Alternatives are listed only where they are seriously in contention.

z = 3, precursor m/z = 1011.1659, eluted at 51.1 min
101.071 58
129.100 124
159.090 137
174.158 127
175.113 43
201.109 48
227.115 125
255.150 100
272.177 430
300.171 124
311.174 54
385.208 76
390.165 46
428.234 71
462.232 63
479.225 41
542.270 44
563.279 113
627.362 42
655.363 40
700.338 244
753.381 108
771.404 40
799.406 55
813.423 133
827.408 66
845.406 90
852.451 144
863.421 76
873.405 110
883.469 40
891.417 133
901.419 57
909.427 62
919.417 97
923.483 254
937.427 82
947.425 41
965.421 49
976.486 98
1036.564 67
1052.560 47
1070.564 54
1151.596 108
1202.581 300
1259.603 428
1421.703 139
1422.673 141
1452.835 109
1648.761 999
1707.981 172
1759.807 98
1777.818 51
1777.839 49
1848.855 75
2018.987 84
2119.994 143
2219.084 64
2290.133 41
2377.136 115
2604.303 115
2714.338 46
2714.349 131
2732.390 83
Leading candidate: WIQGGISAVTGIAEPEYGPEYIHTSAER (99%)
Mods: none
Formula: C136H203N35O44
Theoretical neutral mass: 3030.4723 Da
Matched intensity: 55%
Cleavages seen: 18 of 27
Order not shown by the fragments: W1-I2, S7-A8, T10-G11, P15-E16, P19-E20, S25-R28
Annotation: {"101.071": "Q immonium", "159.090": "W immonium", "272.177": "a2", "300.171": "b2", "390.165": "int PEY", "428.234": "b3", "462.232": "y4", "542.270": "b5", "563.279": "y5", "627.362": "a6", "655.363": "b6", "700.338": "y6", "813.423": "b8", "976.486": "y8", "1052.560": "b11-H2O", "1070.564": "b11", "1202.581": "y10", "1259.603": "y11", "1422.673": "y12", "1648.761": "y14", "1759.807": "y15-H2O", "1777.818": "y15", "1848.855": "y16", "2119.994": "y19", "2219.084": "b21", "2377.136": "y22"}

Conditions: The proteins had been digested by trypsin.